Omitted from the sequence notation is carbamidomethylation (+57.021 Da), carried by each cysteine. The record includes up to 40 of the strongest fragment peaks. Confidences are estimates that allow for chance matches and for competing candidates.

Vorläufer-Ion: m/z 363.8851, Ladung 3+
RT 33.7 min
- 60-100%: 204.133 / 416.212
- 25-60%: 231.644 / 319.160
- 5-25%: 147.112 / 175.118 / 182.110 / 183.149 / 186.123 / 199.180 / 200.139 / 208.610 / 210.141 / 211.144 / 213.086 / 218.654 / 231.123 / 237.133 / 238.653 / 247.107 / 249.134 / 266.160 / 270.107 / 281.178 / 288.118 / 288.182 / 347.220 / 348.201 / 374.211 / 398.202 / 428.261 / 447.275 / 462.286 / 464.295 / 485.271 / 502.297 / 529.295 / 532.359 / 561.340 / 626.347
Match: KHVVPLPDGK (almost certain)
PTMs: none | Formula: C50H84N14O13 | Monoisotopic mass: 1088.6342 Da | Cleavages seen: 7 of 9 | From protein: E3 ubiquitin-protein ligase RNF213 (RNF213, Q63HN8) | Position in protein: 596-605 | Organism: Homo sapiens | Order not fixed by the main ion series: K1-H2
Assigned peaks: y1 at 147.112, int(PL-28) at 183.149, y2-18 at 186.123, y2 at 204.133, y4^2 at 208.610, int(PL) at 211.144, int(PD) at 213.086, int(HV) at 237.133, b2-17 at 249.134, b2 at 266.160, int(PDG) at 270.107, b5^2 at 281.178, y3 at 319.160, b3-18 at 347.220, b3-17 at 348.201, y4-18 at 398.202, y4 at 416.212, b4-17 at 447.275, b4 at 464.295, y5 at 529.295, y6 at 626.347

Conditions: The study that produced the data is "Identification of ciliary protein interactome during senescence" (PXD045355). Species sampled: Homo sapiens. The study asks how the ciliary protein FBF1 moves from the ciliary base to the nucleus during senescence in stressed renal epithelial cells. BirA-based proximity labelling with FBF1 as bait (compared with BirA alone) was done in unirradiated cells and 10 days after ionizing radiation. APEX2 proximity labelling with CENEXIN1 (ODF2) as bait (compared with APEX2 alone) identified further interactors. Experimental condition: strain: RPTEC/TERT1; material: renal proximal tubular epithelial cells; genotype: APEX2 only; extract: streptavidin enrichment of biotinylated proteins. The enzyme used for digestion was trypsin. For these measurements the instrument was Q Exactive.